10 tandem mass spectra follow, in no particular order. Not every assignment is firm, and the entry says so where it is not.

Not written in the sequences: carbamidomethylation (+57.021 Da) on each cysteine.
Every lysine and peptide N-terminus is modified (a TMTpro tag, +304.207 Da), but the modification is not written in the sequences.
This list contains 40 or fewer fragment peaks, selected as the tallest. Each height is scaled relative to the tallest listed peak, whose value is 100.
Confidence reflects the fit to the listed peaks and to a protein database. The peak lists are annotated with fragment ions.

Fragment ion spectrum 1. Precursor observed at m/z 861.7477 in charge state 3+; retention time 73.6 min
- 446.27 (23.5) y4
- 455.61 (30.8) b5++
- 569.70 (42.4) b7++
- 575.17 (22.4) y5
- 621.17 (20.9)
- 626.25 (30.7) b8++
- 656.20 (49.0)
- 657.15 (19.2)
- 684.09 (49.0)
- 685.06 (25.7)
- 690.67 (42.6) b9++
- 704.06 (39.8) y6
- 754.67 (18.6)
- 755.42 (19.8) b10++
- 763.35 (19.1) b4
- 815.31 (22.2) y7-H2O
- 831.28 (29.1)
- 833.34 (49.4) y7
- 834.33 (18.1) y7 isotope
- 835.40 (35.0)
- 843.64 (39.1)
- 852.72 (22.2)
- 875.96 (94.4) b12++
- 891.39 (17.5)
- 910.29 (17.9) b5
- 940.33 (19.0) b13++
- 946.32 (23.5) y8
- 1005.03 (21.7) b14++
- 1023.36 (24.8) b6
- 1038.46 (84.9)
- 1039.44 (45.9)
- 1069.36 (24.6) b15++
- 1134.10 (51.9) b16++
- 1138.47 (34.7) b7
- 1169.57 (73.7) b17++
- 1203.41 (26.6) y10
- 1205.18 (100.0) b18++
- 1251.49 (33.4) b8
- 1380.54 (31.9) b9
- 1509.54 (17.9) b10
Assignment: MAQQM(ox)LDLEEQLEEEEAAR, 0.85; else M(ox)AQQMLDLEEQLEEEEAAR, 0.10
Too few site-determining ions to place the modification firmly.
PTMs: oxidation on M5; Observed mass: 2582.221 Da; Order not shown by the fragments: M1-Q4

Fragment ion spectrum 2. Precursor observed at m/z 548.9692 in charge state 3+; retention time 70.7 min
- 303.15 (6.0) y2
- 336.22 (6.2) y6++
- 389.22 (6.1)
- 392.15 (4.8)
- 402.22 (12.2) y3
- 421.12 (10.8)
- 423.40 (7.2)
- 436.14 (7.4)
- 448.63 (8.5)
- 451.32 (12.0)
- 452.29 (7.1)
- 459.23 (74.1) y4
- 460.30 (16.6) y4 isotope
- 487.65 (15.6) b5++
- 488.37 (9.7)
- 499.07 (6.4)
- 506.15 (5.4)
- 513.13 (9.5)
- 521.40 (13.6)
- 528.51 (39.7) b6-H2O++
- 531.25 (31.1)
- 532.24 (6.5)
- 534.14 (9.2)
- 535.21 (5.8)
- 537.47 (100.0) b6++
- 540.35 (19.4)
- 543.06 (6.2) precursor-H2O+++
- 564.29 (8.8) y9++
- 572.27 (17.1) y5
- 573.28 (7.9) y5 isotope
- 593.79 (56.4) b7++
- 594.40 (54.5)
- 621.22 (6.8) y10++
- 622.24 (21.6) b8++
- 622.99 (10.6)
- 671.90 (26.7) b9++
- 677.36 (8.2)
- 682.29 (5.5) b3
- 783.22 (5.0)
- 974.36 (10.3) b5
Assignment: VDYYEVLGVQR, 0.98
PTMs: only the fixed ones; Observed mass: 1643.886 Da; Order not shown by the fragments: Y4-E5, Q10-R11

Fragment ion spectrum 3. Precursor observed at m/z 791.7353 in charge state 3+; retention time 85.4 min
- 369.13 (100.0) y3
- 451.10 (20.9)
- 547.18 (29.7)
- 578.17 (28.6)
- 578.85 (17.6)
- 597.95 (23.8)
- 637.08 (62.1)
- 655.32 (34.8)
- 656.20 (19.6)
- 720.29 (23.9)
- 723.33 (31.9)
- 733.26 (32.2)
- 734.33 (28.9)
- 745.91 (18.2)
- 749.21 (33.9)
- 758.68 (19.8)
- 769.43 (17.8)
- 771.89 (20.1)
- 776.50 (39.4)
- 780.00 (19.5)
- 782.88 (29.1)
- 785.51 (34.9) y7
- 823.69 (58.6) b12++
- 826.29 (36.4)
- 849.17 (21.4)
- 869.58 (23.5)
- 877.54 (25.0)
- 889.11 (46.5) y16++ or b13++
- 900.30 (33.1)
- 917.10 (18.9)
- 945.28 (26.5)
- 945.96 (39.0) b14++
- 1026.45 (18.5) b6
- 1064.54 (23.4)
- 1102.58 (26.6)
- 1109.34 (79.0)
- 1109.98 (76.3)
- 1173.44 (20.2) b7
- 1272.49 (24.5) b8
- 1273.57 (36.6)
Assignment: YETNLTFVGCVGMLDPPR, 0.45
Observed mass: 2372.184 Da

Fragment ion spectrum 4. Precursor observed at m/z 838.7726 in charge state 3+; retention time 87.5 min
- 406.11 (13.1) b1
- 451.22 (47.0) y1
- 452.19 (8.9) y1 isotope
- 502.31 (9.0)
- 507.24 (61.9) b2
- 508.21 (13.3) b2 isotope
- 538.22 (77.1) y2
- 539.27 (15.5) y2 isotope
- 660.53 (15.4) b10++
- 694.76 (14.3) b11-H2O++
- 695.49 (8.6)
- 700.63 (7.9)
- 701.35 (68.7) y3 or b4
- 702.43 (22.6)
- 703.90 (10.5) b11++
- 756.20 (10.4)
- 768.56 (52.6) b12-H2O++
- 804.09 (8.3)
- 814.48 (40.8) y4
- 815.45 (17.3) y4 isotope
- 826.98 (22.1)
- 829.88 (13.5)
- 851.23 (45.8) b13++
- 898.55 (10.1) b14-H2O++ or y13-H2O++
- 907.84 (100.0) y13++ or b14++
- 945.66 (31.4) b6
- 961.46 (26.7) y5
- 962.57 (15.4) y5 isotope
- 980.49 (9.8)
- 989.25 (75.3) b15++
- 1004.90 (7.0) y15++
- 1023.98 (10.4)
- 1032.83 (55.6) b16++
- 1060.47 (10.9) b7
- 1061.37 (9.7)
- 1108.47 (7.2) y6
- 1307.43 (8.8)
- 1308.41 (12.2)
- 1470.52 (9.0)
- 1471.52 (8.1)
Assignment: TTPPMLDSDGSFFLYSK, 0.99
PTMs: only the fixed ones; Observed mass: 2513.296 Da; Order not shown by the fragments: P3-L6, S8-G10, L14-Y15

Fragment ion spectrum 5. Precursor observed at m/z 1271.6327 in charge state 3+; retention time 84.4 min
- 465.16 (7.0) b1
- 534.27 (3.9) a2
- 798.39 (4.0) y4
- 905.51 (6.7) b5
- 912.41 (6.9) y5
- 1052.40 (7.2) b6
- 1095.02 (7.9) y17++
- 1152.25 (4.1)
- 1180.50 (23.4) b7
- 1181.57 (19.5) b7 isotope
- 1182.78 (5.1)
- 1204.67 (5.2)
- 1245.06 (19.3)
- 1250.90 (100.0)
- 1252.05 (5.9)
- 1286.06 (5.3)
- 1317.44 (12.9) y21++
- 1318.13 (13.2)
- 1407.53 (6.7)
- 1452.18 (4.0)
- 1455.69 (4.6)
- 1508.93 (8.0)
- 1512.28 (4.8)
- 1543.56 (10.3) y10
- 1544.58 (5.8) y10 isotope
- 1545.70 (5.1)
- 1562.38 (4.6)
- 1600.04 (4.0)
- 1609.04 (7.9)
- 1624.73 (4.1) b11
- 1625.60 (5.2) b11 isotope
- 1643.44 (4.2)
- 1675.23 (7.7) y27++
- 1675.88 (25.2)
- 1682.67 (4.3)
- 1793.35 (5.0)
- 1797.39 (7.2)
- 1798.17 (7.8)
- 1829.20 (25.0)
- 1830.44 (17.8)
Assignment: CPETLFQPSFIGMESAGIHETTYNSIM(ox)K, 0.85
PTMs: oxidation on M27; Observed mass: 3811.876 Da; Order not shown by the fragments: P2-L5, P8-I11, G12-I18, H19-Y23, S25-K28

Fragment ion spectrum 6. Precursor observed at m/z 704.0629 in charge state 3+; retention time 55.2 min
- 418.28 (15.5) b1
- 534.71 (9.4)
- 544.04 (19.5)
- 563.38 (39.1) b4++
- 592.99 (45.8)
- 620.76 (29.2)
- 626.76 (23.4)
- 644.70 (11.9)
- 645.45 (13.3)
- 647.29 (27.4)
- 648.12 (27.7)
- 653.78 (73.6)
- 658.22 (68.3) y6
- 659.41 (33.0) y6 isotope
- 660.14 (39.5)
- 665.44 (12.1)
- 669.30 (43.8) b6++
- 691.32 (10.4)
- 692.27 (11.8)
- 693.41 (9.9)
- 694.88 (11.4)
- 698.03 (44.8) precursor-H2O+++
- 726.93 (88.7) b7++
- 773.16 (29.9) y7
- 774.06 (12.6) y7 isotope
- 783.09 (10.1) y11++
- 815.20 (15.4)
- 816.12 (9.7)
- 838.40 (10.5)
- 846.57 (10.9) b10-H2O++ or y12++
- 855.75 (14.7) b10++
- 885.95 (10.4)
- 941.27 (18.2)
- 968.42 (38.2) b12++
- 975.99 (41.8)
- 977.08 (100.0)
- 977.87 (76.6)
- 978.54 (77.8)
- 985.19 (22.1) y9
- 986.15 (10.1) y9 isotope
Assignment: IQFKPDDGISPER, 0.80
Observed mass: 2109.167 Da

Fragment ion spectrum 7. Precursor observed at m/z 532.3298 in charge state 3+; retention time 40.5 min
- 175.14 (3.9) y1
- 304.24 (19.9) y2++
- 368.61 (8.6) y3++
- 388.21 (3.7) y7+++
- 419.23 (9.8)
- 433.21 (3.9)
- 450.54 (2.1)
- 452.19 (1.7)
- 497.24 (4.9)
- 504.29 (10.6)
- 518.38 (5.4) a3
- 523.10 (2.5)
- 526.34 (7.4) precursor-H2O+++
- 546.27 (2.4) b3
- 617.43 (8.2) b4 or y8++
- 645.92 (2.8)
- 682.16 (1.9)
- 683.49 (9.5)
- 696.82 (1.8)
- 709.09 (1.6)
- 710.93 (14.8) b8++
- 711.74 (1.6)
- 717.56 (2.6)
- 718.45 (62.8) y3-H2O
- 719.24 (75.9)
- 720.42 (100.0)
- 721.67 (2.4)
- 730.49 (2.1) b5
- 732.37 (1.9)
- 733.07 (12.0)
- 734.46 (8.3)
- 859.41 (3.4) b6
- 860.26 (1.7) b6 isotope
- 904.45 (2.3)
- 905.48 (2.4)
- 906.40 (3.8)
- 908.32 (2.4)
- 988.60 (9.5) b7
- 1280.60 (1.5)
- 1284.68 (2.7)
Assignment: GALALEEKR, 0.90
PTMs: only the fixed ones; Observed mass: 1593.968 Da; Order not shown by the fragments: G1-A2, A4-L5

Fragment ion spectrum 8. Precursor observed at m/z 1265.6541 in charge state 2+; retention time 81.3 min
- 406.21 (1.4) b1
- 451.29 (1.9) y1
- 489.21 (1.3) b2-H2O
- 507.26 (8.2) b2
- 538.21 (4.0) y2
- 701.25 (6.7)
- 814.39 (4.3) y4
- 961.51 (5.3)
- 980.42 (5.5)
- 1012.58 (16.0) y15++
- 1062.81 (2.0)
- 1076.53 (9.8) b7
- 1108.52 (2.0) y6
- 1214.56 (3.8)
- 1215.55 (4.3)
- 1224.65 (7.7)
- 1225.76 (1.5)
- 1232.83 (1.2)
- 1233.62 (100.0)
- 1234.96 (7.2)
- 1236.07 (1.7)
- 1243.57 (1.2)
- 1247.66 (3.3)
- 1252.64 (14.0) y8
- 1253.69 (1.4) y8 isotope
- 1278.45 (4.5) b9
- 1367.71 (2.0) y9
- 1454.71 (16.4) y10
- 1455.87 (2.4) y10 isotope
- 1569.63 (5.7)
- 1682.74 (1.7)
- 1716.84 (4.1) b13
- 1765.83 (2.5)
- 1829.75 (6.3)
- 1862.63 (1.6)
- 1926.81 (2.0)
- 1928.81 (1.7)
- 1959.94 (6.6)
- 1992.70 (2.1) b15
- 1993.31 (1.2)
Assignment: TTPPM(ox)LDSDGSFFLYSK, 0.98
PTMs: oxidation on M5; Observed mass: 2529.294 Da; Order not shown by the fragments: P3-D7, G10-S11, L14-Y15

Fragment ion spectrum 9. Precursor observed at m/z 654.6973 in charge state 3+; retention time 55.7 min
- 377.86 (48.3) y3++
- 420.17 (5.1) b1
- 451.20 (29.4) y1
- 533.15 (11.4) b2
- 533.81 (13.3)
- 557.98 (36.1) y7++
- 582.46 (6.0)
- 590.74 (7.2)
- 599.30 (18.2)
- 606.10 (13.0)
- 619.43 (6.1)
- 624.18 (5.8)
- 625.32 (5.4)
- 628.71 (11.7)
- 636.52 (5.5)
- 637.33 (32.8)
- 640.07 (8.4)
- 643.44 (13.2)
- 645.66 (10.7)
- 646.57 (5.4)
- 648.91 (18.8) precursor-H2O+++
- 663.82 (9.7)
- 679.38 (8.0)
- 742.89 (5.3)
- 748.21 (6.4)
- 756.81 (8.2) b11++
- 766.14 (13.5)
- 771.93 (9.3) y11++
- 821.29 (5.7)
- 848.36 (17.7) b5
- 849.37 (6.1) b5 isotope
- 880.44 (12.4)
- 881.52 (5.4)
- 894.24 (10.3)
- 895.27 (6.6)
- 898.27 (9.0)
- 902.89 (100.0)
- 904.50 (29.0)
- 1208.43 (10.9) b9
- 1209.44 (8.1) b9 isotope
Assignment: DIISDTSGDFRK, 0.65
Observed mass: 1961.070 Da

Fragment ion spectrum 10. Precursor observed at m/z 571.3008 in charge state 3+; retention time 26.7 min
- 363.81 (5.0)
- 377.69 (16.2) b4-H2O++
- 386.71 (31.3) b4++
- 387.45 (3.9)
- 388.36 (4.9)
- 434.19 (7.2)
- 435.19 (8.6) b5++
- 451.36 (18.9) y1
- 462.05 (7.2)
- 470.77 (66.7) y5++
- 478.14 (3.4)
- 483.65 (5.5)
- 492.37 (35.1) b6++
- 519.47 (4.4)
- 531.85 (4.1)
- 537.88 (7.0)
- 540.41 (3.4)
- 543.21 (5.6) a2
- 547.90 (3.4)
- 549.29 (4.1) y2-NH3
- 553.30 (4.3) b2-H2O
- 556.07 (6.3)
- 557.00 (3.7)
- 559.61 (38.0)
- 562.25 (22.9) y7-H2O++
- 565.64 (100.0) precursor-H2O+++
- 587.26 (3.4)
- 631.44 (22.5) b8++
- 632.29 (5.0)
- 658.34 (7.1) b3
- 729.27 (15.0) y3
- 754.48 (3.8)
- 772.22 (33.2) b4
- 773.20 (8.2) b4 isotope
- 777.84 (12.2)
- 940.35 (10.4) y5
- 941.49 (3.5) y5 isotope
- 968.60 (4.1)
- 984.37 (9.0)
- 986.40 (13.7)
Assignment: EHSNPNYDK, 0.80
Observed mass: 1710.881 Da

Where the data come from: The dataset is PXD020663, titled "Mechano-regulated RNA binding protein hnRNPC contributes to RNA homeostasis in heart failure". Sample source (organism): Homo sapiens. The peptides come from proteins digested with trypsin. Setup: Orbitrap Fusion Lumos, CID. Fragment tolerance: 0.5 m/z.